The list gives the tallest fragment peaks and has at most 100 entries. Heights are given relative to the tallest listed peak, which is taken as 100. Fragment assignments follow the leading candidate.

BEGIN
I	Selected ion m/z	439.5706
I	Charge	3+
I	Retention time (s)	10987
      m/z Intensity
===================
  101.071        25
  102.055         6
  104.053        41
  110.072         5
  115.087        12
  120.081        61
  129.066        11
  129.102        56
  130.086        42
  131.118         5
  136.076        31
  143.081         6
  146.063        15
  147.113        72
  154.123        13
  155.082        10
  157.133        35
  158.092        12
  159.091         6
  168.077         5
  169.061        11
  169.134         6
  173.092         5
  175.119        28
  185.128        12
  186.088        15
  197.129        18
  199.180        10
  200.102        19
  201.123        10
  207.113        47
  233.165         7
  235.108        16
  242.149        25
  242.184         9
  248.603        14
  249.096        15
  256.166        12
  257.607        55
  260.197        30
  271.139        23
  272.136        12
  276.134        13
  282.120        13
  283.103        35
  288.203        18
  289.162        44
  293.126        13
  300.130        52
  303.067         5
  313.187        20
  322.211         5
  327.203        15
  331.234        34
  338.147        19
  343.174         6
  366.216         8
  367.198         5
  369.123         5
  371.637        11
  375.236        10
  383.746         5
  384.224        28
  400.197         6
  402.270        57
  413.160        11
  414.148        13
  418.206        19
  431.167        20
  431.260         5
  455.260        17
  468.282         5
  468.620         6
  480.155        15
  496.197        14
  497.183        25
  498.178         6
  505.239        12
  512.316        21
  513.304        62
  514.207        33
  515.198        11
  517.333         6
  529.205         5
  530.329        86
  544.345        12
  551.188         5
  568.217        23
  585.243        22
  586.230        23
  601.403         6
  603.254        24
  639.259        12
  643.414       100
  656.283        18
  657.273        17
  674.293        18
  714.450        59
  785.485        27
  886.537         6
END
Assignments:
  147.11 y1
  260.20 y2
  331.23 y3
  402.27 y4
  530.33 y5
  643.41 y6
  322.21 y6++
  714.45 y7
  785.49 y8
  886.54 y9
  186.09 b2
  300.13 b3
  431.17 b4
  603.25 b6
  674.29 b7
  129.10 y1-H2O
  130.09 y1-NH3
  242.18 y2-H2O
  513.30 y5-NH3
  168.08 b2-H2O
  169.06 b2-NH3
  282.12 b3-H2O
  283.10 b3-NH3
  413.16 b4-H2O
  414.15 b4-NH3
  514.21 b5-H2O
  585.24 b6-H2O
  586.23 b6-NH3
  656.28 b7-H2O
  657.27 b7-NH3
  101.07 a1
  158.09 a2
  272.14 a3
  115.09 int. AA-CO
  143.08 int. AA
  155.08 int. TA-H2O
  157.13 int. AL-CO
  173.09 int. TA
  185.13 int. AL
  200.10 int. QA
  242.15 int. LQ
  256.17 int. AAL
  271.14 int. QAA
  313.19 int. ALQ
  384.22 int. AALQ
  104.05 imm(M)
Suggested sequence: QGNMTAALQAALK
Posterior probability: 99%
Modified residues: none | Chemical formula: C55H97N17O18S | Theoretical neutral mass: 1315.6918 Da | Precursor error: -1.4 ppm | Intensity explained: 62% | Bonds covered: 11 of 12 | From protein: Actin-related protein 2/3 complex subunit 5 (ARPC5, O15511) | Residues: 48-60 | Organism: Homo sapiens | Residues the ladder does not order: Q1-G2

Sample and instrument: Material from Homo sapiens was analysed. Sample details: material: cell line; strain: PEO4. Proteins were digested with trypsin. How were the ions fragmented? By HCD.